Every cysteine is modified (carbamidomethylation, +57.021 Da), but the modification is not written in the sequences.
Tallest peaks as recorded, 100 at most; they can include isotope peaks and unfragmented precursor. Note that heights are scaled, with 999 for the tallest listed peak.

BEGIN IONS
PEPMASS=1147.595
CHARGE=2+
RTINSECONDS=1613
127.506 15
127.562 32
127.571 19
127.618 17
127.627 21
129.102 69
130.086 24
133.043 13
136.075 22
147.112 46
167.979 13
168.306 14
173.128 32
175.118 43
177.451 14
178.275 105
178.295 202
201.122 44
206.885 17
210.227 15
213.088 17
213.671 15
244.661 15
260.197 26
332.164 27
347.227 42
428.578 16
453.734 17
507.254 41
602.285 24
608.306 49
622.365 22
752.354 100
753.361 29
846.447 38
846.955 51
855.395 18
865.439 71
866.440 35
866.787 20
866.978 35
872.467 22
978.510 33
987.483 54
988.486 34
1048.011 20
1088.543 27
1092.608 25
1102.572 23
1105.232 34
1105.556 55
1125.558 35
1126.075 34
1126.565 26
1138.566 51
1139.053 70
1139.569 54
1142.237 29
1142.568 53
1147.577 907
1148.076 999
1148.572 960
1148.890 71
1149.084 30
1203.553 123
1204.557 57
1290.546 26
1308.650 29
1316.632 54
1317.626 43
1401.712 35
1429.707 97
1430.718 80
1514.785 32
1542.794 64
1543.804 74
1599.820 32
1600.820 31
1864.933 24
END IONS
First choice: TVMVGDRLDTDILLGSTCSLK
How sure: near certain, 99%
Modified residues: only the fixed ones
Formula: C96H168N26O34S2
Monoisotopic mass: 2293.1658 Da
Matched intensity: 77%
Bond coverage: 16 of 20
Protein match: Glycerol-3-phosphate phosphatase (Pgp, Q8CHP8)
Location: 255-275
Precursor neutral mass: 2293.175 Da
Fragment assignments: 129.102 y1-H2O, 130.086 y1-NH3, 133.043 imm(C(cam)), 147.112 y1, 173.128 a2, 201.122 b2, 260.197 y2, 332.164 b3, 347.227 y3, 507.254 y4, 602.285 b11++, 608.306 y5, 752.354 y7, 753.361 y7 iso1, 846.447 y15++, 846.955 y15++ iso1, 865.439 y8, 866.440 y8 iso1, 872.467 b8, 978.510 y9, 987.483 b9, 988.486 b9 iso1, 1088.543 b10, 1138.566 precursor-H2O++, 1139.053 precursor-NH3++, 1147.577 precursor++, 1148.076 precursor++ iso1, 1148.572 precursor++ iso2, 1203.553 b11, 1204.557 b11 iso1, 1316.632 b12, 1317.626 b12 iso1, 1429.707 b13, 1430.718 b13 iso1, 1542.794 b14, 1543.804 b14 iso1, 1599.820 b15, 1600.820 b15 iso1

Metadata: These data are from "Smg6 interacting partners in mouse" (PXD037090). The sample was taken from Mus musculus. The study asks how the NMD endonuclease SMG6 acts in male germ cells and whether it links to the chromatoid body and the piRNA pathway. Testis lysates from adult mice were immunoprecipitated with anti-SMG6, anti-SMG7 or rabbit IgG control, and the bound proteins were identified by mass spectrometry. Sample conditions: material: chromatoid body from testis; genotype: control (Smg6 floxed, Ngn3-Cre negative); extract: DDX4 immunoprecipitation (chromatoid body isolation). Enzyme: trypsin. Fragmentation was carried out by HCD, with LTQ Orbitrap Elite as the instrument.